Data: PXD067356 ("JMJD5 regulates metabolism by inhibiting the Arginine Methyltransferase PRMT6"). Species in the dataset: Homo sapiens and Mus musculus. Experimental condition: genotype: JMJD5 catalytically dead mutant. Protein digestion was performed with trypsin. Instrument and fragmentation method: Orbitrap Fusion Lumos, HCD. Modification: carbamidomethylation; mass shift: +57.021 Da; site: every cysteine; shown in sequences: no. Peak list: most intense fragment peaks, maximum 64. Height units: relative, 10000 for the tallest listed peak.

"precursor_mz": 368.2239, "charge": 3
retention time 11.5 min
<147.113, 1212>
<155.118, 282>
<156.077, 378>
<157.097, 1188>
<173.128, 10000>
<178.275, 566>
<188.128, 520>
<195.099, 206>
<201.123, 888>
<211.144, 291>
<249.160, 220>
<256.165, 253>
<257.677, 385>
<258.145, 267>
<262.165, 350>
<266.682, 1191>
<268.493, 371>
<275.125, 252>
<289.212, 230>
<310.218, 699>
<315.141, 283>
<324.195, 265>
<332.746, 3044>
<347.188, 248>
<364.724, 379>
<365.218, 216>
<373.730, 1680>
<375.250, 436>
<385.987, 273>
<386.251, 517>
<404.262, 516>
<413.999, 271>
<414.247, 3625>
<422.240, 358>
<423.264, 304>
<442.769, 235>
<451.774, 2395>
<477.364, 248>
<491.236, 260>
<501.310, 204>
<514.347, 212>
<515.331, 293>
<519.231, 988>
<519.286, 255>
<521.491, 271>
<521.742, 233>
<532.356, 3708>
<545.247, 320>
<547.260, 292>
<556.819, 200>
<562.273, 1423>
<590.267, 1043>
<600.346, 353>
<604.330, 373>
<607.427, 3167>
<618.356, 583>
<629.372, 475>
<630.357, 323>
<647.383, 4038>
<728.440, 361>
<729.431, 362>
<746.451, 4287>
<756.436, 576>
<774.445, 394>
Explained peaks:
147.11	y1
532.36	y4
266.68	y4²⁺
647.38	y5
324.20	y5²⁺
746.45	y6
373.73	y6²⁺
423.26	y7²⁺
451.77	y8²⁺
501.31	y9²⁺
201.12	b2
258.15	b3
514.35	y4-H2O
515.33	y4-NH3
257.68	y4-H2O²⁺
629.37	y5-H2O
630.36	y5-NH3
728.44	y6-H2O
729.43	y6-NH3
364.72	y6-H2O²⁺
365.22	y6-NH3²⁺
442.77	y8-H2O²⁺
173.13	a2
157.10	internal-VG
256.17	internal-VGV
386.25	internal-TRK
Ranking:
1. TVGVVDTRKK: 99%
Chemical formula: C47H87N15O15 | Calculated monoisotopic mass: 1101.6506 Da | Mass error: -0.7 ppm | Matched intensity: 59% | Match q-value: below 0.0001 | Protein: Probable helicase senataxin (SETX, Q7Z333) | Residues: 1316-1325 | Residues the ladder does not order: T7-K9